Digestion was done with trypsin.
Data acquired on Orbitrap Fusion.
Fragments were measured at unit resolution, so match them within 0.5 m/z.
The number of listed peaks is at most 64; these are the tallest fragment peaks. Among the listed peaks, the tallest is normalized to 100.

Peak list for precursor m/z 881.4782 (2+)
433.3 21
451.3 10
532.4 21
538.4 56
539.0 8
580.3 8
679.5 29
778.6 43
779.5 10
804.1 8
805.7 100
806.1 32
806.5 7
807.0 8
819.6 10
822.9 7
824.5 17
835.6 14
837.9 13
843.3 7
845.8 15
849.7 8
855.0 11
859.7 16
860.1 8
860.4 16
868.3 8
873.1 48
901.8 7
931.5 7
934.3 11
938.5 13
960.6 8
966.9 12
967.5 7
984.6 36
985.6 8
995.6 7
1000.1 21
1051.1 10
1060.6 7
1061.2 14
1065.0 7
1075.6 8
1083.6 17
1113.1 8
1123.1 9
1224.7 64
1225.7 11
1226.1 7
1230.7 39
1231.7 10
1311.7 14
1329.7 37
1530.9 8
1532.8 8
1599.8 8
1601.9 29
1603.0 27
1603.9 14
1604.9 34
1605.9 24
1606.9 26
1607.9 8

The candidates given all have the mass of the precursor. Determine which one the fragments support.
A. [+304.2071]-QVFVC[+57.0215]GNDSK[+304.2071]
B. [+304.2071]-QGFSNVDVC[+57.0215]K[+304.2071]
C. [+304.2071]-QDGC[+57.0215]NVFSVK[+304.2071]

Best fit: A
The b and y ions that match come to 15 for A, 4 for B and 4 for C.

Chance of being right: 99%
Fragment assignments: 451.3 = y1, 538.4 = y2, 824.5 = y5, 984.6 = y6, 1083.6 = y7, 1230.7 = y8, 1329.7 = y9, 433.3 = b1, 532.4 = b2, 679.5 = b3, 778.6 = b4, 938.5 = b5, 995.6 = b6, 1224.7 = b8, 1311.7 = b9, 967.5 = y6-NH3, 779.5 = b4 isotope, 985.6 = y6 isotope, 1225.7 = b8 isotope, 1231.7 = y8 isotope